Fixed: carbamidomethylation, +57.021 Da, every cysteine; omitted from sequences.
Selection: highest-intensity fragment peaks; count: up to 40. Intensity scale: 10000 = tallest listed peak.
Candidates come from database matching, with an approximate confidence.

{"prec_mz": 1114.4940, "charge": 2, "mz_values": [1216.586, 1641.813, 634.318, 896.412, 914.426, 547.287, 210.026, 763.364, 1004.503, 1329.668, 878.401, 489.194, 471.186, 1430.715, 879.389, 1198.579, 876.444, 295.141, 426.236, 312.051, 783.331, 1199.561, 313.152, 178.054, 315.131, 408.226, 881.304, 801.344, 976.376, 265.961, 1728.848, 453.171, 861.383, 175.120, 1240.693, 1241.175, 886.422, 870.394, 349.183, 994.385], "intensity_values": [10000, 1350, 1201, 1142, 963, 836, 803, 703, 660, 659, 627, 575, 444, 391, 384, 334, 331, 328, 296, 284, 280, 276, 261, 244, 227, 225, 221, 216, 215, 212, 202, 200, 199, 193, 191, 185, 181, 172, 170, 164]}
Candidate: TSGS[Phospho]SSPNTIPDQIESPTSSR (30%) or T[Phospho]SGSSSPNTIPDQIESPTSSR (25%) or TS[Phospho]GSSSPNTIPDQIESPTSSR (20%) or TSGSS[Phospho]SPNTIPDQIESPTSSR (10%)
Localization is not certain.
Taxon: Arabidopsis thaliana
Labelled peaks (first sequence): 175.120 (y1) | 295.141 (int PNT-H2O) | 313.152 (int PNT) | 315.131 (b4-H3PO4) | 349.183 (y3) | 426.236 (int PNTI) | 489.194 (b6-H3PO4) | 547.287 (y5) | 634.318 (y6) | 763.364 (y7) | 801.344 (b9-H3PO4) | 876.444 (y8) | 881.304 (b9-H2O) | 914.426 (b10-H3PO4) | 994.385 (b10-H2O) | 1004.503 (y9) | 1198.579 (y11-H2O) | 1199.561 (y11-NH3) | 1216.586 (y11) | 1329.668 (y12) | 1430.715 (y13) | 1641.813 (y15) | 1728.848 (y16)

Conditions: The material is from Arabidopsis thaliana.